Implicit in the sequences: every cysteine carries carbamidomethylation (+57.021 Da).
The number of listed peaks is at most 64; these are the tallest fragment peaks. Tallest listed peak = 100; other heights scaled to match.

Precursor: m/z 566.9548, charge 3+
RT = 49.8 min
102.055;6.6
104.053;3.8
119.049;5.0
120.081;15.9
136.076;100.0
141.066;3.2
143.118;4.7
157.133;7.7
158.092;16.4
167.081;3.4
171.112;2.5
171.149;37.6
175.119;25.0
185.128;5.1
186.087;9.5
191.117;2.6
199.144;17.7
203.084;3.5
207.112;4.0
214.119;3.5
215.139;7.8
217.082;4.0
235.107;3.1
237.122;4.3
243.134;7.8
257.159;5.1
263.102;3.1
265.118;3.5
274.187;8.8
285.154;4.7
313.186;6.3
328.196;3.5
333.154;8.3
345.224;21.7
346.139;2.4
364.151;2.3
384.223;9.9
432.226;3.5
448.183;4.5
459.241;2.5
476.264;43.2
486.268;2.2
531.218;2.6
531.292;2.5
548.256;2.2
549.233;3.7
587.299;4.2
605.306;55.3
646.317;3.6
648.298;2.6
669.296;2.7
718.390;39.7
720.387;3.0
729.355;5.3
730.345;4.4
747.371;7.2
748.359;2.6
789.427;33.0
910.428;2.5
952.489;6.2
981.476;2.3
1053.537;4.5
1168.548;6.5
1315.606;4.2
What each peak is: 175.119 = y_1; 274.187 = y_2; 345.224 = y_3; 476.264 = y_4; 605.306 = y_5; 718.390 = y_6; 789.427 = y_7; 952.489 = y_8; 1053.537 = y_9; 199.144 = b_2; 313.186 = b_3; 384.223 = b_4; 531.292 = b_5; 646.317 = b_6; 747.371 = b_7; 910.428 = b_8; 158.092 = y_1-NH3; 257.159 = y_2-NH3; 328.196 = y_3-NH3; 459.241 = y_4-NH3; 587.299 = y_5-H2O; 729.355 = b_7-H2O; 730.345 = b_7-NH3; 171.149 = a_2; 143.118 = AV-CO internal; 157.133 = AL-CO internal; 171.112 = AV internal; 185.128 = AL internal; 186.087 = NA internal; 203.084 = MA internal; 207.112 = YA-CO internal; 214.119 = VN internal; 215.139 = LE-CO internal; 217.082 = DT internal; 235.107 = YA internal; 237.122 = TY-CO internal; 243.134 = LE internal; 263.102 = FD internal; 265.118 = TY internal; 285.154 = VNA internal; 333.154 = NAF internal; 346.139 = FDT-H2O internal; 364.151 = FDT internal; 432.226 = VNAF internal; 448.183 = NAFD internal; 102.055 = imm. E; 104.053 = imm. M; 120.081 = imm. F; 136.076 = imm. Y
Hits:
* VVNAFDTYALEMAVR (confident)
Modifications: none; Chemical formula: C76H119N19O23S; Matched intensity: 92%; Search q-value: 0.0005; Observed mass: 1697.843 Da; Residues the ladder does not order: none

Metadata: Protein cleavage by trypsin. Spectra were recorded on Q Exactive HF using HCD fragmentation.